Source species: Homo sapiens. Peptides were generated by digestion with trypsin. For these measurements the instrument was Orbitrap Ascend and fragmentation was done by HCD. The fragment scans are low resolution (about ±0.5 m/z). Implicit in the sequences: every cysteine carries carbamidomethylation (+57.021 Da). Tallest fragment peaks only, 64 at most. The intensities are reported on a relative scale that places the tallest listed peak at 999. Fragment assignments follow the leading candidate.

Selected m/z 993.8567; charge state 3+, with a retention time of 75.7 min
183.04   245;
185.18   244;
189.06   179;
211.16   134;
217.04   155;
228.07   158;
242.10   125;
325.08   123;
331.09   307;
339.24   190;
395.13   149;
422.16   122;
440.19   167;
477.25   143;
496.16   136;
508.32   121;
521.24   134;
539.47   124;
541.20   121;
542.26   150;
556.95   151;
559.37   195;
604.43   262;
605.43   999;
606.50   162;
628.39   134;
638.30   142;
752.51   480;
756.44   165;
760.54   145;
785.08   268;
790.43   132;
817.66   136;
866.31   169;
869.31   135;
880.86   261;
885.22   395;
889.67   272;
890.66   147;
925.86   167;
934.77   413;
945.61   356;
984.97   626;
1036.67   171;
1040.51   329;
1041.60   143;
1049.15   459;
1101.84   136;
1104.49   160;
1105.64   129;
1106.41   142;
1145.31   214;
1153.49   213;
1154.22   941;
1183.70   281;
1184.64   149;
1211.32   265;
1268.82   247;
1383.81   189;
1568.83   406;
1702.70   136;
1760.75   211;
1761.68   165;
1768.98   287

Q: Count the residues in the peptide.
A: A total of 26 residues.

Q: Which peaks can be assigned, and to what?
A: 185.18 y1, 508.32 y4, 605.43 y5, 752.51 y6, 889.67 y7, 1036.67 y8, 1183.70 y9, 1383.81 y11, 756.44 y12^2+, 1568.83 y13, 785.08 y13^2+, 1768.98 y15, 885.22 y15^2+, 934.77 y16^2+, 984.97 y17^2+, 1049.15 y18^2+, 1154.22 y20^2+, 1211.32 y21^2+, 1268.82 y22^2+, 217.04 b2, 331.09 b3, 559.37 b5, 556.95 b10^2+, 1145.31 y20-H2O^2+, 541.20 b5-H2O, 542.26 b5-NH3, 189.06 a2, 606.50 y5 iso1, 890.66 y7 iso1, 1184.64 y9 iso1

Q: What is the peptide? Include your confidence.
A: SENLDNPIQTVSLGQSLFFHFPPLLR(+10.01) - 0.99

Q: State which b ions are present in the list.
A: b2, b3, b5 and b10.

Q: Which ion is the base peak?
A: The signal at m/z 605.43 is annotated y5: the last 5 residues (PPLLR), charge 1+.

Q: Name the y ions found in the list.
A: y1, y4, y5, y6, y7, y8, y9, y11, y12, y13, y15, y16, y17, y18, y20, y21 and y22.

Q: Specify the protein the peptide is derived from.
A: BOS complex subunit NOMO1 (NOMO1, Q15155), residues 1080 to 1105 (not unique: other genes encoding it, 2).